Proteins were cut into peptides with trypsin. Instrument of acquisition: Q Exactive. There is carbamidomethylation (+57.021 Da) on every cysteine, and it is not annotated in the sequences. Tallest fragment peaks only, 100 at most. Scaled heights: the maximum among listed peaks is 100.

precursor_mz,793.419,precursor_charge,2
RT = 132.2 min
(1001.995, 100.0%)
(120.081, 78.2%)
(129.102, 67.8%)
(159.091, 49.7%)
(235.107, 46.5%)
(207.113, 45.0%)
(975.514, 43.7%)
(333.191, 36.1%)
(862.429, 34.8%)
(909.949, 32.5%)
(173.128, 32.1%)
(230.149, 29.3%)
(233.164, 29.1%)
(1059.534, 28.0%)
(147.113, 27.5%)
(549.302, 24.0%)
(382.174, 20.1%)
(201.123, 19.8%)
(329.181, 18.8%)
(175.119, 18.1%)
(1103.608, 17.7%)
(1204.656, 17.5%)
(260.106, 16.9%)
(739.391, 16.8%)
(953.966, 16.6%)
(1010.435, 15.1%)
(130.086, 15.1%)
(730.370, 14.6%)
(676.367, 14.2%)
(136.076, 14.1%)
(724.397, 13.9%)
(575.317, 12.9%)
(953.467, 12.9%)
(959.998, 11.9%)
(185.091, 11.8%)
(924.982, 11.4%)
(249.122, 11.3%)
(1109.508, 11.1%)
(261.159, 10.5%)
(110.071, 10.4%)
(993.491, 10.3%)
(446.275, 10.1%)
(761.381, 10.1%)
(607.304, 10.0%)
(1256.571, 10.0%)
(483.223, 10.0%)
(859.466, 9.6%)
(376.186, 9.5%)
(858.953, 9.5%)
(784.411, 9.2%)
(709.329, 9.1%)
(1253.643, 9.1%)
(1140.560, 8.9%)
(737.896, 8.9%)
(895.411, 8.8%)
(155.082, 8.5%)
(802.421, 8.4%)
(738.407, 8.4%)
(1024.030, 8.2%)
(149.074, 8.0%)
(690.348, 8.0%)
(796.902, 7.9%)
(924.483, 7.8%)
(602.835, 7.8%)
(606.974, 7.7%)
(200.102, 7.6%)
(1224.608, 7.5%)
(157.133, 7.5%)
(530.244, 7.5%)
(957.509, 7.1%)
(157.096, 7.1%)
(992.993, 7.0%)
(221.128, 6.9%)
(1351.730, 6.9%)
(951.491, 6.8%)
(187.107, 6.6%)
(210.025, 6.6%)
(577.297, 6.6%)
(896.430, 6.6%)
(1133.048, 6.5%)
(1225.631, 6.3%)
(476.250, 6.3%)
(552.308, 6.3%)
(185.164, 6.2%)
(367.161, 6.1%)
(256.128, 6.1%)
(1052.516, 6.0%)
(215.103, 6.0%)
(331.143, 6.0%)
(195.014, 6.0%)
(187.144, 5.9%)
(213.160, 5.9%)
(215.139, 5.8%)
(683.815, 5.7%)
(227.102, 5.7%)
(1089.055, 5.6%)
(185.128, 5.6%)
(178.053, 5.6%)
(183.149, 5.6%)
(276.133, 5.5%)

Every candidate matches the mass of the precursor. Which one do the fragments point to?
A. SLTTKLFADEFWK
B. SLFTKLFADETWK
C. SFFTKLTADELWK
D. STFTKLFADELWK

C, peptide SFFTKLTADELWK.

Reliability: 99%
Ion assignments: immonium F (120.081), y1-H2O (129.102), y1-NH3 (130.086), y1 (147.113), immonium W (159.091), a2 (207.113), b2 (235.107), y2 (333.191), b3 (382.174), y3 (446.275), b4 (483.223), y9²⁺ (552.308), y4 (575.317), y10²⁺ (602.835), y11²⁺ (676.367), y5 (690.348), b6 (724.397), y6 (761.381), p-H2O²⁺ (784.411), y7 (862.429), y8-H2O (957.509), y8 (975.514), y9 (1103.608), b10 (1140.560), y10 (1204.656), b11 (1253.643), y11 (1351.730)